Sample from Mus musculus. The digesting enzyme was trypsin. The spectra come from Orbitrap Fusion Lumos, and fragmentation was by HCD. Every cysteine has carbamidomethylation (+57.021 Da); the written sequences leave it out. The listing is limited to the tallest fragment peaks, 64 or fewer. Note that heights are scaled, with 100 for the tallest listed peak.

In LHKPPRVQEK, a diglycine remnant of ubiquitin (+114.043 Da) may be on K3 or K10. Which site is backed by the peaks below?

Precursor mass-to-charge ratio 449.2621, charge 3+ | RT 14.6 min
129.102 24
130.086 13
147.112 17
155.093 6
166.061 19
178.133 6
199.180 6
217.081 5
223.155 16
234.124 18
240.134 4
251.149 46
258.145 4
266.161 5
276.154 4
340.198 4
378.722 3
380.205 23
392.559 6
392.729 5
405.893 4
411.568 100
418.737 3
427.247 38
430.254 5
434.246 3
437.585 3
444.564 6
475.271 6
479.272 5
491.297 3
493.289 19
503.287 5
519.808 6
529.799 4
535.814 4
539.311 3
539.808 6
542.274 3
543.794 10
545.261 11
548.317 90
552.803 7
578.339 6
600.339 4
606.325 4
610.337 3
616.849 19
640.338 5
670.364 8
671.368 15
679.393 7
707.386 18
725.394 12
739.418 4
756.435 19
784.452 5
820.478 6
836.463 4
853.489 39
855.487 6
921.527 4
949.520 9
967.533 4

Ion(s) y7++ at 427.247, b3 at 493.289 and y7 at 853.489: match for K3, no match for K10. Site assignment: K3 (LHK[GG]PPRVQEK).

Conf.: high, 99%
Annotation:
m/z 129.102: y1-H2O
m/z 130.086: y1-NH3
m/z 147.112: y1
m/z 223.155: a2
m/z 251.149: b2
m/z 258.145: y2-H2O
m/z 276.154: y2
m/z 340.198: internal-K[GG]P
m/z 378.722: y6++
m/z 380.205: internal-HK[GG]
m/z 411.568: y9+++
m/z 418.737: y7-NH3++
m/z 427.247: y7++
m/z 475.271: b3-H2O
m/z 493.289: b3
m/z 503.287: y4
m/z 535.814: b8++
m/z 539.311: y8-H2O++
m/z 539.808: y8-NH3++
m/z 548.317: y8++
m/z 578.339: internal-PPRVQ
m/z 600.339: b9++
m/z 616.849: y9++
m/z 670.364: b5-NH3
m/z 707.386: internal-PPRVQE
m/z 739.418: y6-NH3
m/z 756.435: y6
m/z 836.463: y7-NH3
m/z 853.489: y7